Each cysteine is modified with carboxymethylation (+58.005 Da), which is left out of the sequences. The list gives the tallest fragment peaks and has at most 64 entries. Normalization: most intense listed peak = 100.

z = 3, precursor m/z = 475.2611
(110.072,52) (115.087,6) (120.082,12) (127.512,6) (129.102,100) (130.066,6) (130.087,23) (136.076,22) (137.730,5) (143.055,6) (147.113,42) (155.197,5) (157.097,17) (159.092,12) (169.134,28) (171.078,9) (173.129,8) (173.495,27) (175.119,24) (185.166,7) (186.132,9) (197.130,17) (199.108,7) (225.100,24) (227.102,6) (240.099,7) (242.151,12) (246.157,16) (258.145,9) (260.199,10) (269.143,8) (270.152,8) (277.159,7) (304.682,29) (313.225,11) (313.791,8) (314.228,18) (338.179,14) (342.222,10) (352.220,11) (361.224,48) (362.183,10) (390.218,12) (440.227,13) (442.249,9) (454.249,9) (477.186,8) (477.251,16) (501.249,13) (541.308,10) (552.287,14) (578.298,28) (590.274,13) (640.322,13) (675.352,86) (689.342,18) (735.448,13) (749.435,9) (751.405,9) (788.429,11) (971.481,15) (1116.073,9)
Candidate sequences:
* HSSKPVLPTSGWK, probability 99%
Formula: C65H102N18O18 | Theoretical neutral mass: 1422.7619 Da | Error: -0.3 ppm | Matched intensity: 43% | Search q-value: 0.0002 | Precursor neutral mass: 1422.761 Da | Residues whose order the peaks leave open: H1-S2, S3-K4, G11-W12
Identified fragments: y1 = 147.113, y3 = 390.218, y4 = 477.251, y5 = 578.298, y6 = 675.352, y6++ = 338.179, y7 = 788.429, b2 = 225.100, b4 = 440.227, b5++ = 269.143, b7 = 749.435, y1-H2O = 129.102, y1-NH3 = 130.087, imm(H) = 110.072, imm(W) = 159.092

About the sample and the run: Material from Homo sapiens was analysed. Experimental condition: material: immortalized podocytes, streptavidin pulldown; treatment: BioID bait Rac1; genotype: wild type. Digestion of the proteins employed trypsin. The experiment used Orbitrap Fusion as its mass spectrometer.